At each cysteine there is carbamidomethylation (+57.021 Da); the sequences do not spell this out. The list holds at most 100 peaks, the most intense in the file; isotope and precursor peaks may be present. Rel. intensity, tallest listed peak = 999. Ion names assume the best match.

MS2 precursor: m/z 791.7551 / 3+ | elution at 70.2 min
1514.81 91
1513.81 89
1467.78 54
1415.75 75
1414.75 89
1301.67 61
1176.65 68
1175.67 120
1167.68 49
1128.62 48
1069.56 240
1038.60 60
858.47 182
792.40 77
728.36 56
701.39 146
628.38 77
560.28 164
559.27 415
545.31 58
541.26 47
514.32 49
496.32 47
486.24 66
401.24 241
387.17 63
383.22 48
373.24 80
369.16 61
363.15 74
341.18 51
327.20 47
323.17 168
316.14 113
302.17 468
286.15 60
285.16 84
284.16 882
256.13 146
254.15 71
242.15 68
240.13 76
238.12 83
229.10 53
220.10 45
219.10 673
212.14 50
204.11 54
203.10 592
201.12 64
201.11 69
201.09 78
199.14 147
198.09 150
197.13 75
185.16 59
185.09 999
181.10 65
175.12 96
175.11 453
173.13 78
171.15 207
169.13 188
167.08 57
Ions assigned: 169.13 [int. PV-28]; 171.15 [int. VV-28]; 173.13 [int. TV-28]; 175.11 [a2]; 185.09 [b2-18]; 197.13 [int. PV]; 199.14 [int. VV]; 201.09 [y2-18]; 201.12 [int. TV]; 203.10 [b2]; 204.11 [b2 isotope]; 219.10 [y2]; 220.10 [y2 isotope]; 242.15 [int. LQ]; 254.15 [int. PVG]; 284.16 [b3-18]; 285.16 [b3-18 isotope]; 302.17 [b3]; 341.18 [int. PVGS]; 363.15 [y4]; 373.24 [a4]; 383.22 [b4-18]; 401.24 [b4]; 496.32 [b5-18]; 514.32 [b5]; 541.26 [y6-18]; 559.27 [y6]; 560.28 [y6 isotope]; 1038.60 [y10]; 1069.56 [b9]; 1175.67 [y11]; 1467.78 [y13]
Candidate sequences:
1. TTVVLQTYYEHRPIIPVGSAE | 99%
Formula: C108H169N27O33 | Calculated monoisotopic mass: 2372.2376 Da | Bond coverage: 11 of 20 | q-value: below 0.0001 | Measured neutral mass: 2372.243 Da | Order not shown by the fragments: Q6-Y8, R12-I15, P16-V17, G18-S19, A20-E21

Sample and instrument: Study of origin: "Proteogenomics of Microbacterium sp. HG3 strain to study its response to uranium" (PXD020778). The sample analysed here came from Microbacterium sp. Recorded for this sample: strain: HG3. Digestion: trypsin. Data were collected on Q Exactive HF.